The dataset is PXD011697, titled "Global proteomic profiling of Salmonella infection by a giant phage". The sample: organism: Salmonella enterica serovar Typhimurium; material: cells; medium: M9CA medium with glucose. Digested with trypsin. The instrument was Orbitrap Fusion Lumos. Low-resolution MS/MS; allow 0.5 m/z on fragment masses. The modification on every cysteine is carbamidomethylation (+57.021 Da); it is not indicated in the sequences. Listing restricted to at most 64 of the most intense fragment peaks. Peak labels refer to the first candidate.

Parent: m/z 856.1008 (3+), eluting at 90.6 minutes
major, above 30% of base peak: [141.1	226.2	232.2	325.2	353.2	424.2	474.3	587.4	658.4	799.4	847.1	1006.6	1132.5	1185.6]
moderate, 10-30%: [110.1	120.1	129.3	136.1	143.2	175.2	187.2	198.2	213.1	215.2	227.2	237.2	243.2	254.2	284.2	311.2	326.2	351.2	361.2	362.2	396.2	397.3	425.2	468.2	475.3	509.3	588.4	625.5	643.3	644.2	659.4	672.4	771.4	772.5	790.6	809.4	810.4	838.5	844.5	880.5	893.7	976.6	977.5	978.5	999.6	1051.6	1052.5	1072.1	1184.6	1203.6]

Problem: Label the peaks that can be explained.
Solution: 175.2: y1, 475.3: y5, 1203.6: y12, 844.5: y16^2, 1006.6: y19^2, 1072.1: y20^2, 353.2: b4, 424.2: b5, 880.5: b17^2, 325.2: a4, 396.2: a5, 1132.5: y11 or b22^2, 110.1: immonium H, 120.1: immonium F, 136.1: immonium Y, 425.2: b5 isotope

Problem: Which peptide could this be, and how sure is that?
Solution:
1) [-17.0265]-QAGIAMPQVAIYHAPDINAFATGAR (99%)

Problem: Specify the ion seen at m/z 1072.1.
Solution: At m/z 1072.1: y20^2, corresponding to the last 20 residues (MPQVAIYHAPDINAFATGAR), charge 2+.

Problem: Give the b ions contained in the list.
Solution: b4, b5 and b17.